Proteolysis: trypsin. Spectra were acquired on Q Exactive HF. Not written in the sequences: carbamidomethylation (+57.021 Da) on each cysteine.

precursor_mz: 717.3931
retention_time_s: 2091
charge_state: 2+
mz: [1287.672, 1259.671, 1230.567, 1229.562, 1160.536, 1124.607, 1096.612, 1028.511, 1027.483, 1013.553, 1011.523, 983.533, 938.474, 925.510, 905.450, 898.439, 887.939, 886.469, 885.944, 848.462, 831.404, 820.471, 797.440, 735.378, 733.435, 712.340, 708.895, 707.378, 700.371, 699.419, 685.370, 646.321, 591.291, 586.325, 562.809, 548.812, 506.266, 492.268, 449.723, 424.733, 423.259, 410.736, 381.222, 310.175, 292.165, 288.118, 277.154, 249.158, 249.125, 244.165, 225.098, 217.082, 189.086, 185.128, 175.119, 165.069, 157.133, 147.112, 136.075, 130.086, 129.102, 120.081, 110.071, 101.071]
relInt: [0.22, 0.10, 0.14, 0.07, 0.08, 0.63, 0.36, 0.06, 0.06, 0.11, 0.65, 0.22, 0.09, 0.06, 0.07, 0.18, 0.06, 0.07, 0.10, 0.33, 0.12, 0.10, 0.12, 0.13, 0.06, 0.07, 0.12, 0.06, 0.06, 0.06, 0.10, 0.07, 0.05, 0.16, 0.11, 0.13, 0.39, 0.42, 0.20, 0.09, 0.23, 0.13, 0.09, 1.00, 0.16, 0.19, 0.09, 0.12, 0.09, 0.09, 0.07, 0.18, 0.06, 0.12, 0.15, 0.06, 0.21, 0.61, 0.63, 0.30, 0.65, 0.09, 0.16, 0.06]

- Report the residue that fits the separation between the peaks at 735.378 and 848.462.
  The gap is 113.084, which matches leucine or isoleucine (L/I), residue mass 113.084.

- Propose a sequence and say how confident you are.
  1. RKESYAIYIYK | 99%

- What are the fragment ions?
  147.112 → y1
310.175 → y2
423.259 → y3
586.325 → y4
735.378 → b6
848.462 → b7
424.733 → b7(2+)
1011.523 → b8
506.266 → b8(2+)
1124.607 → b9
562.809 → b9(2+)
1287.672 → b10
129.102 → y1-18
130.086 → y1-17
292.165 → y2-18
1259.671 → y10-18
707.378 → a6
820.471 → a7
983.533 → a8
1096.612 → a9
157.133 → internal AI-28
185.128 → internal AI
189.086 → internal ES-28
217.082 → internal ES
249.158 → internal IY-28
277.154 → internal IY
136.075 → imm Y